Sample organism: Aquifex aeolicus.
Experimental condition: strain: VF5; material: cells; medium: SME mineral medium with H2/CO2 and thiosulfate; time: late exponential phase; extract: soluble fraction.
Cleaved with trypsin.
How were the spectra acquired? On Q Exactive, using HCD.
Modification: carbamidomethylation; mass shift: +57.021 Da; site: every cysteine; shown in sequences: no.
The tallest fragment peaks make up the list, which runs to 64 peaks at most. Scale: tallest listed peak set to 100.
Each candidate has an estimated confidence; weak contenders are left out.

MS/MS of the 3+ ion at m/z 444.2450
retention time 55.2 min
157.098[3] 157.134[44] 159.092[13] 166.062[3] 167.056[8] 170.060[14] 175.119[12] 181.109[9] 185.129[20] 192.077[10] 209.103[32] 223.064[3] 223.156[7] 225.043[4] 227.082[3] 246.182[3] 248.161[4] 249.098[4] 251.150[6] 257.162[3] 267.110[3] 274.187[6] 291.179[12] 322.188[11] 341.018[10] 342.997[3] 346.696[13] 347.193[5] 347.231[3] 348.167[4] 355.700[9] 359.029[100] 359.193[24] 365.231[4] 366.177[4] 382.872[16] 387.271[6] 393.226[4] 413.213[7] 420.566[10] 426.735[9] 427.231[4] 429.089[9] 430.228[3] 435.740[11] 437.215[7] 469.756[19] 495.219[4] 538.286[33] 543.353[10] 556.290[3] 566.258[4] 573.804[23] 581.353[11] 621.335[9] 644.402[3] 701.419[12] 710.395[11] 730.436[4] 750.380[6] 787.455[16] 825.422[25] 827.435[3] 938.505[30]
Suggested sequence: ALAHLDEHGIVR (prob. 0.99)
Modifications: none; Chemical formula: C58H95N19O17; Precursor error: -1.6 ppm; Cleavages seen: 10 of 11; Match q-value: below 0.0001; Protein's organism: Aquifex aeolicus; Neutral mass: 1329.713 Da
Interpreted peaks:
mz,ion
157.134,a2
538.286,y9++
209.103,internal AH
938.505,y8
825.422,y7
359.193,y9+++
573.804,y10++
185.129,b2
469.756,y8++
382.872,y10+++
346.696,y6-H2O++
291.179,y5++
175.119,y1
710.395,y6
581.353,y5
322.188,internal LAH
420.566,y11+++
355.700,y6++
621.335,b6
181.109,internal AH-CO
223.156,internal HL-CO
437.215,internal AHLD
413.213,y7++
750.380,b7
274.187,y2
251.150,internal HL
387.271,y3
366.177,internal HLD
249.098,internal EH-H2O
495.219,internal HLDE
365.231,a4
393.226,b4
257.162,y2-NH3
267.110,internal EH